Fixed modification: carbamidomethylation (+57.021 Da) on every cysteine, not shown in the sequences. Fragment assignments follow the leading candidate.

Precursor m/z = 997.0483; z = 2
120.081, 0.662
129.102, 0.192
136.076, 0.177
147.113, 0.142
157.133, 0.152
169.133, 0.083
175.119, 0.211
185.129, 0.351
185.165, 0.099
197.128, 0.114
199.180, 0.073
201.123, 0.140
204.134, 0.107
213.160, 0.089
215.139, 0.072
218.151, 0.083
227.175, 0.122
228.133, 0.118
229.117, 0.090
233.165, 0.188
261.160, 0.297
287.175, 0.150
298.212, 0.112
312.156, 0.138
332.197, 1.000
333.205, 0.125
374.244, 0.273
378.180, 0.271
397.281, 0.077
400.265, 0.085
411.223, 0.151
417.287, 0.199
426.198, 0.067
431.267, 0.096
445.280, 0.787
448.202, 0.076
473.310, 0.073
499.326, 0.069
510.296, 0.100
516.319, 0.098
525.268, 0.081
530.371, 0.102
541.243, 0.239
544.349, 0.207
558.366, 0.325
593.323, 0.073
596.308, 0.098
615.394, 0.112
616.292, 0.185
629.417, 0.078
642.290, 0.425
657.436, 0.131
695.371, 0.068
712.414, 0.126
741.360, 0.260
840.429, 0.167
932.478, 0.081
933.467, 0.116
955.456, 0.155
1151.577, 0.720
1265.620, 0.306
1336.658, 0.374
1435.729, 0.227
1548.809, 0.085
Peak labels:
m/z 147.11: y1
m/z 218.15: y2
m/z 378.18: y3
m/z 541.24: y4
m/z 642.29: y5
m/z 741.36: y6
m/z 840.43: y7
m/z 955.46: y8
m/z 1151.58: y10
m/z 1265.62: y11
m/z 1336.66: y12
m/z 1435.73: y13
m/z 1548.81: y14
m/z 185.13: b2
m/z 332.20: b3
m/z 445.28: b4
m/z 558.37: b5
m/z 657.44: b6
m/z 129.10: y1-H2O
m/z 201.12: y2-NH3
m/z 157.13: a2
m/z 417.29: a4
m/z 530.37: a5
m/z 169.13: internal PV-CO
m/z 185.17: internal LV-CO
m/z 197.13: internal PV
m/z 199.18: internal LL-CO
m/z 213.16: internal LV
m/z 227.18: internal LL
m/z 233.17: internal IF-CO
m/z 261.16: internal IF
m/z 312.16: internal PVD
m/z 374.24: internal IFL
m/z 397.28: internal LLVA
m/z 411.22: internal PVDV
m/z 426.20: internal NPVD
m/z 473.31: internal FLLV
m/z 510.30: internal PVDVV
m/z 120.08: imm. F
m/z 136.08: imm. Y
Interpretation: AIFLLVANPVDVVTYCAK
How sure: 0.99
Backbone bonds with an ion: 15 of 17
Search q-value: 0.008
Precursor neutral mass: 1992.082 Da
Cleavage: one end was not made by the enzyme

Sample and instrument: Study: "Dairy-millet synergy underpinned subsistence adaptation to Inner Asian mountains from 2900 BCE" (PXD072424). Recorded for this sample: organism: Homo sapiens; material: dental calculus; extract: EDTA demineralization, FASP tryptic digest. Digestion enzyme: trypsin. Mass spectrometer: Q Exactive HF.